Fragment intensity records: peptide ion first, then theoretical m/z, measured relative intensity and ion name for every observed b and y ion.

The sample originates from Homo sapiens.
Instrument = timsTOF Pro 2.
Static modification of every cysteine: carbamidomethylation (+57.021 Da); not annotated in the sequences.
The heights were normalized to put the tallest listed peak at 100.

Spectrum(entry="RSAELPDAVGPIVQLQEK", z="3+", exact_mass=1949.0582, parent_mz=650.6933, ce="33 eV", masses=[404.214, 444.220, 470.248, 477.785, 506.295, 517.298, 557.304, 591.348, 645.357, 697.388, 744.425, 769.384, 837.962, 840.421, 857.509, 939.489, 954.562, 996.511, 1011.583, 1110.652], heights=[42, 22, 35, 53, 62, 32, 29, 29, 27, 30, 19, 34, 29, 100, 12, 40, 25, 20, 46, 45], label=["y3", "b4", "b9++", "y8++", "y9++", "y4", "b5", "y11++", "y5", "y13++", "y6", "b7", "b16++", "b8", "y7", "b9", "y8", "b10", "y9", "y10"])

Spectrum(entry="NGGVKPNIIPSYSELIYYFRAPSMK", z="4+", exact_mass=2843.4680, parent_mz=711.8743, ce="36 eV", masses=[277.158, 390.722, 533.275, 553.309, 638.331, 667.352, 689.376, 694.873, 780.436, 802.911, 836.445, 884.442, 893.520, 927.958, 976.485, 999.508, 1162.571, 1275.655, 1388.740, 1604.814], heights=[16, 41, 21, 29, 34, 59, 24, 6, 100, 32, 14, 22, 10, 64, 25, 32, 31, 14, 19, 28], label=["b6++", "b8++", "y5", "b6", "y10++", "b7", "y6", "y11++", "b8", "y13++", "y7", "y14++", "b9", "y15++", "y16++", "y8", "y9", "y10", "y11", "y13"])

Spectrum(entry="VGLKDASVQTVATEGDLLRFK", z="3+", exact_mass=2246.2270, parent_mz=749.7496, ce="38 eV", masses=[270.181, 294.181, 398.276, 449.753, 500.277, 513.303, 575.317, 584.340, 671.372, 676.450, 770.441, 786.399, 791.477, 832.454, 848.499, 867.973, 898.499, 925.486, 977.534, 977.541, 999.547, 1074.587, 1078.589, 1149.626, 1169.652, 1248.695], heights=[79, 33, 47, 79, 100, 53, 81, 93, 34, 40, 47, 73, 12, 85, 81, 85, 34, 60, 30, 93, 56, 70, 64, 50, 40, 35], label=["b3", "y2", "b4", "b9++", "b10++", "b5", "y10++", "b6", "b7", "y5", "b8", "b16++", "y6", "y15++", "y7", "y16++", "b9", "y17++", "b19++", "y8", "b10", "y20++", "y9", "y10", "b12", "y11"])

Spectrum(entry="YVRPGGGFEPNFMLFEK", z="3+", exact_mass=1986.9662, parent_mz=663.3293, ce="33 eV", masses=[263.139, 419.240, 482.238, 513.260, 530.764, 536.308, 667.348, 687.357, 814.417, 834.426, 863.424, 928.460, 963.468, 1025.512], heights=[44, 50, 60, 100, 75, 62, 47, 40, 28, 48, 39, 79, 60, 49], label=["b2", "b3", "b9++", "y8++", "b10++", "y4", "y5", "b7", "y6", "b8", "y15++", "y7", "b9", "y8"])

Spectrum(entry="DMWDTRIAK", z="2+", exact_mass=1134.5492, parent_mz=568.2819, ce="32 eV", masses=[331.234, 487.335, 588.383, 649.229, 703.410, 805.330, 889.489, 989.451], heights=[32, 36, 100, 33, 72, 33, 40, 45], label=["y3", "y4", "y5", "b5", "y6", "b6", "y7", "b8"])

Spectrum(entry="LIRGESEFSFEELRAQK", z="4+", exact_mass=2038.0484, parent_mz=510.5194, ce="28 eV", masses=[308.200, 437.243, 502.310, 510.777, 554.293, 569.341, 615.394, 627.828, 656.373, 692.349, 744.436, 785.415, 873.479, 1020.547], heights=[64, 52, 43, 73, 86, 56, 53, 50, 34, 42, 49, 100, 54, 53], label=["y5++", "y7++", "y4", "y8++", "y9++", "b5", "y5", "y10++", "b6", "y11++", "y6", "b7", "y7", "y8"])

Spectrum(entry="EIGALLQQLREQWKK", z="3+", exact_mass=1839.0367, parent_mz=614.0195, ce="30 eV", masses=[243.134, 275.208, 461.287, 484.277, 558.320, 622.349, 678.891, 735.433, 770.952, 799.462, 847.473, 966.562, 987.573, 1115.632], heights=[23, 25, 12, 16, 21, 13, 31, 38, 22, 100, 5, 17, 10, 12], label=["b2", "y2", "y3", "b5", "y8++", "y9++", "y10++", "y11++", "y12++", "y13++", "b14++", "b9", "y7", "y8"])

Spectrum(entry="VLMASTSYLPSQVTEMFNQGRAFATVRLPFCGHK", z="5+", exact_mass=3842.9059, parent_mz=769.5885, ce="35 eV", masses=[213.160, 415.237, 603.317, 643.345, 690.349, 745.345, 853.412, 1014.530, 1053.544, 1234.110, 1283.644], heights=[93, 33, 48, 63, 62, 100, 41, 36, 32, 41, 85], label=["b2", "b4", "b6", "y11++", "b7", "y6", "b8", "y8", "y18++", "y21++", "y22++"])

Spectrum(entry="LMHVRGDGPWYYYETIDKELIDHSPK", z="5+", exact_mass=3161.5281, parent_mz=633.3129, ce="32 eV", masses=[331.198, 382.191, 468.257, 481.259, 482.245, 533.798, 575.285, 583.283, 591.312, 647.854, 656.816, 698.378, 738.348, 762.899, 809.452, 844.430, 866.430, 925.962, 938.494, 1007.494, 1048.980, 1066.589, 1100.533, 1113.028, 1149.562, 1181.616], heights=[33, 33, 28, 17, 45, 25, 100, 48, 28, 47, 68, 24, 27, 34, 2, 23, 2, 18, 21, 29, 32, 11, 28, 2, 22, 36], label=["y3", "b3", "y4", "b4", "b9++", "y9++", "b10++", "y5", "y10++", "y11++", "b11++", "y12++", "b12++", "y13++", "y7", "y14++", "b8", "y15++", "y8", "y16++", "b17++", "y9", "y17++", "b18++", "b10", "y10"])